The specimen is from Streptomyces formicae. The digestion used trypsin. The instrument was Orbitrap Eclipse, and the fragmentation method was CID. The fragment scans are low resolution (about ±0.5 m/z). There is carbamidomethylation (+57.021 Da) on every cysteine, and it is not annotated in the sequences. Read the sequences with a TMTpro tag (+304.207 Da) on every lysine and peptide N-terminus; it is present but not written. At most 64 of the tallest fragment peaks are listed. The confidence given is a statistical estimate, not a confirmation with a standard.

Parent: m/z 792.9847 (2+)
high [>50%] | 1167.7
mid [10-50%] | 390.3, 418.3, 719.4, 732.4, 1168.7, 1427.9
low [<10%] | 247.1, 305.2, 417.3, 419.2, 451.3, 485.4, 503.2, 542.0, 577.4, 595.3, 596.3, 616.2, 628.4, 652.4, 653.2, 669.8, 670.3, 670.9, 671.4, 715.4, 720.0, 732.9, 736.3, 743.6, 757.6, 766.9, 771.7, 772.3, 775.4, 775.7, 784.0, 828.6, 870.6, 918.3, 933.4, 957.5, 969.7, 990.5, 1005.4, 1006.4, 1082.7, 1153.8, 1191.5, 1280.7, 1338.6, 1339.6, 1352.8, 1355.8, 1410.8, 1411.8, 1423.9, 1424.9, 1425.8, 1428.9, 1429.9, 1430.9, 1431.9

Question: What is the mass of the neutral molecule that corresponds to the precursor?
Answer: It is 1583.955 Da, since (m/z − 1.00728) × 2 gives that value.

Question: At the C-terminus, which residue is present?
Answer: It is arginine (R).

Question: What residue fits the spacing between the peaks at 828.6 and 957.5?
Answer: For a gap of 128.9, the match is glutamate (E), with residue mass 129.0.

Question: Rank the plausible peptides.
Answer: IPLEIVIAAADR
Estimated probability: 99%

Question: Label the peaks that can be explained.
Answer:
503.2,y5
828.6,y8 +IVI
957.5,y9 +E
1167.7,y11 +PL
418.3,b1 +I
757.6,b4 +PLE
870.6,b5 +I
969.7,b6 +V
1082.7,b7 +I
1153.8,b8 +A
1410.8,b11 +AAD
485.4,y5-H2O
390.3,a1
784.0,precursor-H2O++
419.2,b1 iso1
1168.7,y11 iso1
1411.8,b11 iso1

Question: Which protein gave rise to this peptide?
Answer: 3,7-dideoxy-D-threo-hepto-2, 6-diulosonate synthase (KY5_6733, A0A291QJ63), residues 128 to 139.

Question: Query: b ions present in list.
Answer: b1, b4, b5, b6, b7, b8 and b11.